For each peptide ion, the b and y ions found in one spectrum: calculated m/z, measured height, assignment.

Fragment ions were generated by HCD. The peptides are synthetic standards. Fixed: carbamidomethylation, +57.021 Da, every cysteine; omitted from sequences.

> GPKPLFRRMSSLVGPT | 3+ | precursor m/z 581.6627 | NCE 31
120.066 6 y1
155.081 11 b2
217.118 34 y2
274.140 13 y3
283.176 2 b3
542.316 3 b9++
629.348 2 b11++
685.890 16 b12++
730.906 20 y13++
735.424 40 b13++
763.935 100 b14++
794.953 5 y14++

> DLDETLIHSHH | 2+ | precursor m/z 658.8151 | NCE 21
156.077 100 y1
229.118 20 b2
344.145 20 b3
380.168 40 y3
487.246 40 y8++
517.227 80 y4
544.760 80 y9++
574.235 20 b5
601.302 40 y10++
630.311 60 y5
687.320 40 b6
743.395 40 y6
800.404 20 b7
844.442 40 y7
937.463 20 b8
1088.512 20 y9
1161.553 60 b10

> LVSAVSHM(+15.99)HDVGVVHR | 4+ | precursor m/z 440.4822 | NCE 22
213.160 10 b2
411.246 2 y3
430.544 2 y11+++
463.567 4 y12+++
487.246 4 y13+++
516.256 100 y14+++
549.279 12 y15+++
567.336 5 y5
625.303 1 b12++
645.312 5 y11++
666.405 2 y6
694.846 4 y12++
730.365 1 y13++

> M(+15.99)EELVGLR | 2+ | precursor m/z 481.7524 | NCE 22
175.119 11 y1
277.085 53 b2
288.203 5 y2
345.224 100 y3
406.128 43 b3
444.293 70 y4
519.212 30 b4
557.377 62 y5
618.280 16 b5
675.302 2 b6
686.420 96 y6
788.386 4 b7
815.462 23 y7

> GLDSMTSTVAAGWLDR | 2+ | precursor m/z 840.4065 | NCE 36
171.113 32 b2
175.119 72 y1
286.140 24 b3
290.146 11 y2
373.172 18 b4
403.230 13 y3
504.212 2 b5
589.309 10 y4
605.260 2 b6
646.331 45 y5
717.368 45 y6
788.405 100 y7
887.473 54 y8
988.521 46 y9
1075.553 75 y10
1176.601 89 y11
1307.641 16 y12
1394.673 10 y13
1509.700 5 y14

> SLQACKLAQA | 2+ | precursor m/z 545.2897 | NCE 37
201.123 100 b2
218.114 36 y2
329.182 49 b3
344.676 2 b6++
400.219 27 b4
401.218 6 b7++
530.330 36 y5
560.250 13 b5
688.345 9 b6
690.360 44 y6
761.397 54 y7
801.429 32 b7
889.456 17 y8

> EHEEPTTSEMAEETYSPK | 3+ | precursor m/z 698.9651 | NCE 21
244.166 44 y2
331.198 62 y3
462.719 12 y8++
494.261 12 y4
520.712 44 b9++
525.194 6 b4
528.239 25 y9++
586.232 44 b10++
595.309 25 y5
621.751 38 b11++
622.247 31 b5
686.272 19 b12++
723.294 12 b6
724.351 50 y6
750.793 12 b13++
801.317 12 b14++
824.342 19 b7
853.394 100 y7
911.374 12 b8
924.431 88 y8
926.365 12 b16++
1040.417 75 b9
1055.471 44 y9
1171.457 19 b10
1184.514 6 y10
1242.494 6 b11
1271.546 6 y11

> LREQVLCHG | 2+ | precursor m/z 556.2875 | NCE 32
213.098 91 y2
270.192 5 b2
373.129 35 y3
399.235 6 b3
486.213 11 y4
518.771 10 b8++
527.294 15 b4
626.362 43 b5
739.446 77 b6
842.383 8 y7
899.477 100 b7

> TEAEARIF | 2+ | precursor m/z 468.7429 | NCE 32
166.086 3 y1
231.098 31 b2
302.135 4 b3
435.271 3 y3
506.309 35 y4
635.351 24 y5
658.315 3 b6
706.388 100 y6
835.431 10 y7

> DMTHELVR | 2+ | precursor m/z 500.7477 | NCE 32
175.119 50 y1
247.075 33 b2
274.187 9 y2
327.190 100 y5++
348.122 6 b3
377.714 90 y6++
387.271 30 y3
443.234 32 y7++
485.181 8 b4
516.314 93 y4
614.224 11 b5
653.373 82 y5
727.308 9 b6
754.421 81 y6
826.376 4 b7

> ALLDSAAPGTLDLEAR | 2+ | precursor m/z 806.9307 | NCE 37
175.119 12 y1
185.128 23 b2
246.156 19 y2
298.213 2 b3
375.199 5 y3
486.261 4 y9++
488.283 30 y4
500.271 2 b5
571.309 2 b6
603.310 5 y5
716.394 4 y6
817.441 3 y7
874.463 10 y8
971.516 100 y9
1042.553 22 y10
1113.590 12 y11
1200.622 13 y12
1315.649 10 y13
1428.733 3 y14

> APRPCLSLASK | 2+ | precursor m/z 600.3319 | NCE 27
147.113 50 y1
234.145 92 y2
305.182 40 y3
325.198 11 b3
348.187 3 b6++
391.703 14 b7++
418.266 8 y4
448.245 22 b8++
483.763 22 b9++
505.298 9 y5
516.287 7 y9++
527.279 12 b10++
564.813 5 y10++
695.366 11 b6
782.398 26 b7
875.466 18 y8
895.482 50 b8
966.519 100 b9
1053.551 54 b10